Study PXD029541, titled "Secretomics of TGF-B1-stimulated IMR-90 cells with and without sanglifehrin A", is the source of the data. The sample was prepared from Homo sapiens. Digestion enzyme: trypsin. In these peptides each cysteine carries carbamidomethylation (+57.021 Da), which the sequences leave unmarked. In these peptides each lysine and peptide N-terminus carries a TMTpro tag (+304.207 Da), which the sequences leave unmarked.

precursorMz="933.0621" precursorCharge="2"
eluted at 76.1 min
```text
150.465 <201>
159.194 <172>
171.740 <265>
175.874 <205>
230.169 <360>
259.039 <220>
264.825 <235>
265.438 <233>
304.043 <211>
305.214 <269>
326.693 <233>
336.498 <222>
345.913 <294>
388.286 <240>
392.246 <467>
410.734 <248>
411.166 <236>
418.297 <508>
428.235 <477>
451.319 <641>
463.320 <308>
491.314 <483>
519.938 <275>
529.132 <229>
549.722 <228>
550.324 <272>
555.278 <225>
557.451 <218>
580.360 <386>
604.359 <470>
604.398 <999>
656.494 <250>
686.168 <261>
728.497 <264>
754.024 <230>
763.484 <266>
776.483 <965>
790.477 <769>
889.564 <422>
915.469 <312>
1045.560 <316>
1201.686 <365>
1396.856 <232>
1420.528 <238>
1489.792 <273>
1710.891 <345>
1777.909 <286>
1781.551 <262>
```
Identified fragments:
m/z 451.319: y1
m/z 580.360: y2
m/z 776.483: y4
m/z 889.564: y5
m/z 392.246: b1
m/z 491.314: b2
m/z 604.398: b3
m/z 790.477: b4
m/z 463.320: a2
m/z 305.214: whole tag
Peptide candidates: {"SVLWWLPVEK": "99%"}
PTMs: only the fixed ones
Molecular formula: C79[13C]14H143N15[15N]4O20
Error: -0.6 ppm
Explained intensity: 35%
Bonds covered: 8 of 9
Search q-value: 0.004
Species: Homo sapiens
Neutral mass: 1864.110 Da
Stretches of unproven order: P7-V8